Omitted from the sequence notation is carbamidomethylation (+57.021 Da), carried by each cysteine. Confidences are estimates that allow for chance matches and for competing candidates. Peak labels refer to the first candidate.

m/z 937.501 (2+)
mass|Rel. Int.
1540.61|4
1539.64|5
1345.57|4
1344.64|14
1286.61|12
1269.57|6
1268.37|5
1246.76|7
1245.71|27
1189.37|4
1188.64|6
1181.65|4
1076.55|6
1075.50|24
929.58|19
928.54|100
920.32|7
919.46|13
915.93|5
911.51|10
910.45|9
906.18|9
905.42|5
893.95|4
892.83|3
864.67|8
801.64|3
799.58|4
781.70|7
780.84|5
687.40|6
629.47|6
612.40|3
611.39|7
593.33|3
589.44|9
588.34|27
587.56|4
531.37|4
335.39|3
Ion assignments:
y5 531.37
y6 588.34
y6 13C 589.44
b7-H2O 611.39
b7 629.47
y7 687.40
y19^2 893.95
y10-H2O 910.45
y10-NH3 911.51
y11 1075.50
y11 13C 1076.55
y12 1188.64
y13 1245.71
y13 13C 1246.76
b14-NH3 1269.57
b14 1286.61
y14 1344.64
y14 13C 1345.57
b17 1539.64
b17 13C 1540.61
Shortlist: {"SGLGSQVGLM[+15.9949]PGSVGPVGPR[+6.0201]": "99%"}
Chemical formula: C73[13C]6H134N24O26S | Share of listed intensity explained: 48% | Bonds covered: 9 of 19 | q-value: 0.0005 | Taxon: Mus musculus | Residues whose order the peaks leave open: G2-Q6, M10-S13, P16-V17, G18-R20

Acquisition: Species: Mus musculus. Sample details: strain: TtT/GF; material: cultured cells; silac mix: vehicle (light) and TGFβ (heavy); fraction: fraction 20. enzyme=trypsin. MS/MS acquired on LTQ Orbitrap. The fragment scans are low resolution (about ±0.5 m/z).